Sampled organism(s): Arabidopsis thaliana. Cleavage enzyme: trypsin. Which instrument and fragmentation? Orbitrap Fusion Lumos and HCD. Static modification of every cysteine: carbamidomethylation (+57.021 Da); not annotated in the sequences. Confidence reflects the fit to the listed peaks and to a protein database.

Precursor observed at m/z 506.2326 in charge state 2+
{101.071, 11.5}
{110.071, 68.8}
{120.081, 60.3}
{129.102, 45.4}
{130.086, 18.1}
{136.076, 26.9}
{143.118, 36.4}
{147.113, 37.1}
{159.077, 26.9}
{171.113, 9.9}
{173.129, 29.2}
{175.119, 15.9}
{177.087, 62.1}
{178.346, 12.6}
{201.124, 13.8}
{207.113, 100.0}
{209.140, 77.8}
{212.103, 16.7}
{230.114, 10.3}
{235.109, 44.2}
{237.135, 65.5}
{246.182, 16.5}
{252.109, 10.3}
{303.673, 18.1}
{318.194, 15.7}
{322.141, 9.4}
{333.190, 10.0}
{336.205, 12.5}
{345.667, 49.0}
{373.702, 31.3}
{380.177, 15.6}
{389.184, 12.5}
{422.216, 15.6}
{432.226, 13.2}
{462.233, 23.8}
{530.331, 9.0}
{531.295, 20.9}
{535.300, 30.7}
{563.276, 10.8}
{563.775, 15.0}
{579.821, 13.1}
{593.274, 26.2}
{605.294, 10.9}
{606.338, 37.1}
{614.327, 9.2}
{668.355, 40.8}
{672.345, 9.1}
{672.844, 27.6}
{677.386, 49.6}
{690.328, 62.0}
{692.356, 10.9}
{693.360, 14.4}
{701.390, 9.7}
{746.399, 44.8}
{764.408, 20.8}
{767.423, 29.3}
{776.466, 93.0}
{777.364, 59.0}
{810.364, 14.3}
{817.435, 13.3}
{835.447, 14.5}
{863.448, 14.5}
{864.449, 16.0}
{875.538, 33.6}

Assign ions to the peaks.
120.081 imm(F); 175.119 y1; 207.113 a2; 235.109 b2; 322.141 b3; 333.190 y3; 345.667 y6²⁺; 380.177 y7-H2O²⁺; 389.184 y7²⁺; 462.233 y4; 593.274 y5; 690.328 y6; 777.364 y7

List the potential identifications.
SFSPMESAR (confidence 0.99)

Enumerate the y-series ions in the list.
y1, y3, y4, y5, y6 and y7.

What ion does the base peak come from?
At m/z 207.113: a2, corresponding to the first 2 residues (SF), charge 1+, minus CO.

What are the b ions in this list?
b2 and b3.